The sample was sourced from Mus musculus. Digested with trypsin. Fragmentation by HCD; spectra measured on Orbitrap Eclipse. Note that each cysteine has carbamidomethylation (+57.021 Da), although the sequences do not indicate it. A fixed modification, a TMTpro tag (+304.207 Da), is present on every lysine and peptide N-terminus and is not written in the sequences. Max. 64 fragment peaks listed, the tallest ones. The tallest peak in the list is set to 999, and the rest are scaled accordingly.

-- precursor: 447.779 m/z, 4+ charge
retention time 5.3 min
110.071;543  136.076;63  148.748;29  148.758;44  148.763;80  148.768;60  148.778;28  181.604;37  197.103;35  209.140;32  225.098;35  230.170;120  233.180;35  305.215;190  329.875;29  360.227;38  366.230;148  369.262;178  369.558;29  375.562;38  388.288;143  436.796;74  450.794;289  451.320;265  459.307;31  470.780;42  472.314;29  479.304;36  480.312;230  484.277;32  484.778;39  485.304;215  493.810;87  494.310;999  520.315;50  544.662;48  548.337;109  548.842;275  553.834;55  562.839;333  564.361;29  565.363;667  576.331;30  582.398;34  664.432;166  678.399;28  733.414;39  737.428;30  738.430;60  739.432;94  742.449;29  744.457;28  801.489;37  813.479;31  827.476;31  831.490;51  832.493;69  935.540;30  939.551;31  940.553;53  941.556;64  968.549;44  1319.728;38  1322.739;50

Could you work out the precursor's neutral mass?
1787.087 Da, calculated as (m/z − 1.00728) × 4.

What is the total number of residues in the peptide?
7 residues long.

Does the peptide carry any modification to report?
No.

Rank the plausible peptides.
KYSHVNK - very high

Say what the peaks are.
451.320 is y1 | 565.363 is y2 | 664.432 is y3 | 801.489 is y4 | 369.262 is b1(2+) | 450.794 is b2(2+) | 494.310 is b3(2+) | 562.839 is b4(2+) | 375.562 is b4(3+) | 548.337 is y2-NH3 | 485.304 is b3-H2O(2+) | 553.834 is b4-H2O(2+) | 197.103 is int(SH-CO) | 225.098 is int(SH) | 110.071 is immonium H | 136.076 is immonium Y | 305.215 is whole tag

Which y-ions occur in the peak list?
y1, y2, y3 and y4.

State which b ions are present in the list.
b1, b2, b3 and b4.

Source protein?
Structural maintenance of chromosomes protein 3 (Smc3, Q9CW03), residues 978 to 984.

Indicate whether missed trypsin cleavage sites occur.
The sequence shows 1: after K1.